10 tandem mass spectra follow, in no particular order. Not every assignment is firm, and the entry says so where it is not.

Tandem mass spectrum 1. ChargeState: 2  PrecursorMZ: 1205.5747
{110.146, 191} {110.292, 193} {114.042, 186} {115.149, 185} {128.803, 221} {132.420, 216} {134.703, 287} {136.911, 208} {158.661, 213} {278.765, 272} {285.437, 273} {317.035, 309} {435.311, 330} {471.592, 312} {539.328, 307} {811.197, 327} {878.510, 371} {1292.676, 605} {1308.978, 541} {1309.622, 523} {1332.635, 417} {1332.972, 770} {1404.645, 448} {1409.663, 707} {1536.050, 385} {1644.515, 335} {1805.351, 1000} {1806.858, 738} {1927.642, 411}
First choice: MGDEGGESELLGEDLPLEPSVTK(+8) (weak)
Observed mass: 2409.135 Da
Labelled peaks:
539.33 y5
878.51 y8 +PLE
1292.68 y12

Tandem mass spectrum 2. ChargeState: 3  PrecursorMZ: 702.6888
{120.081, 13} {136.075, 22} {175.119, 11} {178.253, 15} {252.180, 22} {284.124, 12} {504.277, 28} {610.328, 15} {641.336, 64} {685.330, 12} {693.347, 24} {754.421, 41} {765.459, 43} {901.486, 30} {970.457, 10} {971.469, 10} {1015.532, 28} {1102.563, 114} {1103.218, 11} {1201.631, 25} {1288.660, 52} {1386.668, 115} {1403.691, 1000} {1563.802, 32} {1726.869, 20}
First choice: AENRIKQLETDSSEEISR picked at isotope +1 (very weak); or EM(ox)ISLLDSNGTGTLGAVEFK(+8) (very weak)
Observed mass: 2105.045 Da (M+1 peak)
Labelled peaks, taking the likeliest candidate:
175.12 y1 +R
504.28 y4 +EIS
693.35 b12^2
641.34 b11-17^2

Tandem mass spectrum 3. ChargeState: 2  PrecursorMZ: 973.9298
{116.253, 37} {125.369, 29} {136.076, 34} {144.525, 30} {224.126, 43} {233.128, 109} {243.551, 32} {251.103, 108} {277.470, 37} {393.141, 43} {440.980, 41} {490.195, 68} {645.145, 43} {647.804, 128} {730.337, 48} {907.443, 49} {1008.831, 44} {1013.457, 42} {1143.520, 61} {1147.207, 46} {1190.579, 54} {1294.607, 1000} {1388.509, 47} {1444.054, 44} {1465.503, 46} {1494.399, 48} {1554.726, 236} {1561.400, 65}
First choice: DYNPYPYSDAINTYDK(+8) (weak)
Observed mass: 1945.845 Da
Labelled peaks:
1294.61 y11
647.80 y11^2
1554.73 y13 +PY
393.14 b3 +DYN
490.20 b4 +P
251.10 a2
136.08 imm. Y

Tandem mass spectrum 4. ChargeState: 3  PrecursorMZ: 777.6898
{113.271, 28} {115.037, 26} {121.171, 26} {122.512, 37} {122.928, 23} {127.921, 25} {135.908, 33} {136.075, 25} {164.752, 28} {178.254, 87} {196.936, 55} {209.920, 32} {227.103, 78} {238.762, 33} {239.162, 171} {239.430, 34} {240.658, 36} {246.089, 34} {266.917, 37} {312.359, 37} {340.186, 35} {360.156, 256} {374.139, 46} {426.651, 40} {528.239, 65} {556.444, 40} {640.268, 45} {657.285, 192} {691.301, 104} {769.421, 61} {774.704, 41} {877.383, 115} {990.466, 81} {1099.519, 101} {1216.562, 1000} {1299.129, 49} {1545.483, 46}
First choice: EGNQEVPFDVPELWYEDEK(+8) (strong)
Chemical formula: C99[13C]6H147N21[15N]2O37
Bond coverage: 6 of 18
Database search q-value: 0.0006
Protein: Leucine-rich PPR motif-containing protein, mitochondrial (LRPPRC, P42704)
Observed mass: 2330.048 Da
Labelled peaks:
528.24 y4
691.30 y5 +Y
877.38 y6 +W
990.47 y7 +L
1216.56 y9 +PE
657.29 b6
227.10 internal PE
340.19 internal PEL
360.16 internal PFD
136.08 imm. Y

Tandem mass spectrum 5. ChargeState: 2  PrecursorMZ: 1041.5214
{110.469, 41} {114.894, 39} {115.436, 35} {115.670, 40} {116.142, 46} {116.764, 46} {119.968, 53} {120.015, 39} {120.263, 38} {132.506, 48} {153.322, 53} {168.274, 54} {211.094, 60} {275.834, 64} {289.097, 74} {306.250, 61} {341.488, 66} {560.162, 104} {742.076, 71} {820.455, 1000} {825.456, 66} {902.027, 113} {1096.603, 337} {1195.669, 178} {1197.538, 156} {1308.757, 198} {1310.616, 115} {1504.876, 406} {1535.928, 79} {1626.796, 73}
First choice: EC(cam)C(cam)QPVLVYIPPQAELR(+10) (strong)
Chemical formula: C85[13C]6H146N20[15N]4O27S2
Bond coverage: 5 of 16
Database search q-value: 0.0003
Protein: Acetyl-CoA carboxylase 1 (ACACA, Q13085)
Observed mass: 2081.028 Da
Labelled peaks:
820.46 y7
1096.60 y9 +YI
1195.67 y10 +V
1308.76 y11 +L
1504.88 y13 +PV
560.16 b4-18
289.10 internal C(cam)Q

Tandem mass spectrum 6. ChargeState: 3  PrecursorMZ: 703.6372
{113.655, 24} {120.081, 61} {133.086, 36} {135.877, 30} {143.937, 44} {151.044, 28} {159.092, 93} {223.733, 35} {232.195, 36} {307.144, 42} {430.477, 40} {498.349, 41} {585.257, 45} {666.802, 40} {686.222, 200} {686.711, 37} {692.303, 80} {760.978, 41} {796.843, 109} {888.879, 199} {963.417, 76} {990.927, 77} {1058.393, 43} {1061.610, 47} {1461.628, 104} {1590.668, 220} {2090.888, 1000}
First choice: QGFWEEFETLQQQEC(cam)K plus a sodium ion in place of a proton (+21.982 Da), site not determined (weak)
Observed mass: 2107.890 Da
Labelled peaks:
307.14 y2 +C(cam)K
692.30 y5 +QQE
666.80 y10^2
1461.63 y11 +E
1590.67 y12 +E
888.88 y13^2 +W
990.93 y15^2 +GF
1058.39 b8-17
120.08 imm. F
159.09 imm. W

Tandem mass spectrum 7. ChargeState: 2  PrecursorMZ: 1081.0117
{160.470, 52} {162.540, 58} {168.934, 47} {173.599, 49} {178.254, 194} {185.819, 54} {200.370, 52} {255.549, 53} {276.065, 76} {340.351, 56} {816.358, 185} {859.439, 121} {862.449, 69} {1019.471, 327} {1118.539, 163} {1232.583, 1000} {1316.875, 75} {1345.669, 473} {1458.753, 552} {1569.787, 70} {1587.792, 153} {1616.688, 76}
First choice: GQC(cam)DLELINVC(cam)NENSLFK(+8) (strong)
Chemical formula: C84[13C]6H145N23[15N]2O32S2
Bond coverage: 7 of 17
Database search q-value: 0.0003
Protein: Clathrin heavy chain 1 (CLTC, Q00610)
Observed mass: 2160.009 Da
Labelled peaks:
859.44 y7
1019.47 y8 +C(cam)
1118.54 y9 +V
1232.58 y10 +N
1345.67 y11 +I
1458.75 y12 +L
1587.79 y13 +E
816.36 b7
1569.79 y13-18
276.07 internal C(cam)D

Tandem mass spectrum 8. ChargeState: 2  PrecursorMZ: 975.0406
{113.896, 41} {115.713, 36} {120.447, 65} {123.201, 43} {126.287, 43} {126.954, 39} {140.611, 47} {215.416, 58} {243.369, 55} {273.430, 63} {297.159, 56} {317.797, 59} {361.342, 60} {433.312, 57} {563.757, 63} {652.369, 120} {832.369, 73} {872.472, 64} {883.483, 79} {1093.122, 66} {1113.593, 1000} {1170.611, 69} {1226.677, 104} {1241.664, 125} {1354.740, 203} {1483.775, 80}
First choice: IAPLAEGALPYNLAELQR(+10) (strong)
Chemical formula: C82[13C]6H143N19[15N]4O26
Bond coverage: 5 of 17
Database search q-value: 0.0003
Protein: Electrogenic aspartate/glutamate antiporter SLC25A12, mitochondrial (SLC25A12, O75746)
Observed mass: 1948.067 Da
Labelled peaks:
1113.59 y9
1226.68 y10 +L
1354.74 y12 +GA
1483.78 y13 +E
652.37 b7

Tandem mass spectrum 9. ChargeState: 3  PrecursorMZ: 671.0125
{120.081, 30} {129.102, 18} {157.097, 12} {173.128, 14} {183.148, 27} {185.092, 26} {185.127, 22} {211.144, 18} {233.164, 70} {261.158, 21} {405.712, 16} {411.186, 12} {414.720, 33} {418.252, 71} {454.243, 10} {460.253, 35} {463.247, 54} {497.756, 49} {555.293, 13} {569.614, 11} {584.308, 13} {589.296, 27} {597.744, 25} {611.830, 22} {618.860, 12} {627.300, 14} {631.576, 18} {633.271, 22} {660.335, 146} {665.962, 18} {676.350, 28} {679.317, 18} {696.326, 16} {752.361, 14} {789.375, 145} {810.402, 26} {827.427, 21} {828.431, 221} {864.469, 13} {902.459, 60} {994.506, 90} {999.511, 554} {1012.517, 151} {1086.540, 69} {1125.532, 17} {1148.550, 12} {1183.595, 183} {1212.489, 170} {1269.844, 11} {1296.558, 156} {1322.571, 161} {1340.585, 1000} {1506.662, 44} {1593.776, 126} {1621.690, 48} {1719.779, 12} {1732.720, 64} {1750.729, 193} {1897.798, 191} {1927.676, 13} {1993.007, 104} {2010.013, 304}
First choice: K(+8)R(+10)DPPSEPSPLEAEFQR(+10) (very strong)
Chemical formula: C68[13C]18H135N15[15N]10O29
Bond coverage: 11 of 16
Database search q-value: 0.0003
Protein: Receptor-type tyrosine-protein phosphatase C (PTPRC, P08575)
Observed mass: 2010.016 Da
Labelled peaks:
185.13 y1 +R(+10)
157.10 y2^2 +Q
460.25 y3 +F
589.30 y4 +E
660.34 y5 +A
789.38 y6 +E
902.46 y7 +L
999.51 y8 +P
1086.54 y9 +S
1183.60 y10 +P
1593.78 y14
418.25 b3 +K(+8)R(+10)D
828.43 b7
414.72 b7^2
463.25 b8^2 +P
1012.52 b9 +S
555.29 b10^2 +P
611.83 b11^2 +L
676.35 b12^2 +E
405.71 b7-18^2
454.24 b8-18^2
994.51 b9-18
497.76 b9-18^2
183.15 internal PL-28
185.09 internal PS
211.14 internal PL
411.19 internal PPSE
120.08 imm. F

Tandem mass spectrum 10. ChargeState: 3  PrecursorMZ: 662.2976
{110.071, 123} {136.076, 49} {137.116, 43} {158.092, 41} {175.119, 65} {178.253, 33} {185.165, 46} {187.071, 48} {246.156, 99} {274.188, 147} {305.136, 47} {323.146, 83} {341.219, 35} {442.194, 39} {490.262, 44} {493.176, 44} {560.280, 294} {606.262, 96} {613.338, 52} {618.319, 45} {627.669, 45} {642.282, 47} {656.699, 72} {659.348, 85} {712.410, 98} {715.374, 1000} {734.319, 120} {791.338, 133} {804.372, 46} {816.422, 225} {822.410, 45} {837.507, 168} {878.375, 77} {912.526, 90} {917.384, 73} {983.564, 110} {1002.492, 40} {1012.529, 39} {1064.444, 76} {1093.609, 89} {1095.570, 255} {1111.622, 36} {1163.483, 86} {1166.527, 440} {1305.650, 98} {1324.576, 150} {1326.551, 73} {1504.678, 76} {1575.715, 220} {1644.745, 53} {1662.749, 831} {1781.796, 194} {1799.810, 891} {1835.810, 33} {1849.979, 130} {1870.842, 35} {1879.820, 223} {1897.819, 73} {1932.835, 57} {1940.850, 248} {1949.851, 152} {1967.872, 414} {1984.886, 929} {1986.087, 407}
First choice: (cam)-MMDYLQGSGETPQTDVR (very weak); or MM(cam)DYLQGSGETPQTDVR (very weak); or MMDYLQGSGE(cam)TPQTDVR (very weak); or MMD(cam)YLQGSGETPQTDVR (very weak)
Observed mass: 1983.871 Da
Labelled peaks, taking the likeliest candidate:
175.12 y1 +R
274.19 y2 +V
490.26 y4 +TD
618.32 y5 +Q
715.37 y6 +P
816.42 y7 +T
1002.49 y9 +GE
158.09 y1-17
1984.89 precursor
136.08 imm. Y

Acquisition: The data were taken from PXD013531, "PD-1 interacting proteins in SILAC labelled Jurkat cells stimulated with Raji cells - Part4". Source species: Homo sapiens. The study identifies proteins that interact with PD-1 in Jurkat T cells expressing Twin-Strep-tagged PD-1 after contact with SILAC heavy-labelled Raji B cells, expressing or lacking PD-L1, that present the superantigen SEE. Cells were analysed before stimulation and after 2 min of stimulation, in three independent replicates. The peptides result from digestion with trypsin. Recorded on Orbitrap Fusion Lumos. Where isotope peaks gave a fragment's charge, it was converted to its singly charged m/z.